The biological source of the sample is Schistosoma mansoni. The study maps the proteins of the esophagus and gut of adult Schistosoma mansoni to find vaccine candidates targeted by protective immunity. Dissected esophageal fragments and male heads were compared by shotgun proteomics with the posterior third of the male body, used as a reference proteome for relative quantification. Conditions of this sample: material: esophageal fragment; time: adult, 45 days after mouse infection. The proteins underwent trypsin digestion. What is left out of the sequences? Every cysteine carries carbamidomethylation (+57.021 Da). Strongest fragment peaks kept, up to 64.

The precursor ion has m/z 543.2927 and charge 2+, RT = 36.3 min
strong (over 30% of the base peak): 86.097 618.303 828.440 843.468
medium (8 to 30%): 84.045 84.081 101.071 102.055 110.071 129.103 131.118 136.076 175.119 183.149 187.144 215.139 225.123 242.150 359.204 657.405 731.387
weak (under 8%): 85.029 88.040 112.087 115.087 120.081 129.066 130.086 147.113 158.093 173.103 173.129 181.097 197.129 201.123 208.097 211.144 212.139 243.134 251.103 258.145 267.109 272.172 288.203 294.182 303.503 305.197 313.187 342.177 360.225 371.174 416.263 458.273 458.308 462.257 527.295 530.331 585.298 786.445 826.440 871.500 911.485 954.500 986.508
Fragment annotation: 86.097: immonium L/I; 112.087: immonium R-NH3; 129.103: a2; 158.093: y1-NH3; 175.119: y1; 258.145: b3; 342.177: y3-NH3; 359.204: y3; 371.174: internal PIC; 458.273: y4; 618.303: y5; 731.387: y6; 828.440: y7; 911.485: y8-H2O; 986.508: y9
ID: VGTPICVPSR (99%)
Mods: only the fixed ones; Explained intensity: 40%; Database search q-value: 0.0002; Protein match: Eukaryotic translation initiation factor 5B (A0A5K4FB40); Residues: 767-776
Likely co-fragmented peptide: LQGELQQLR/2 at m/z 542.81, with 242.150: b2; 288.203: y2; 416.263: y3; 657.405: y5; 786.445: y6; 843.468: y7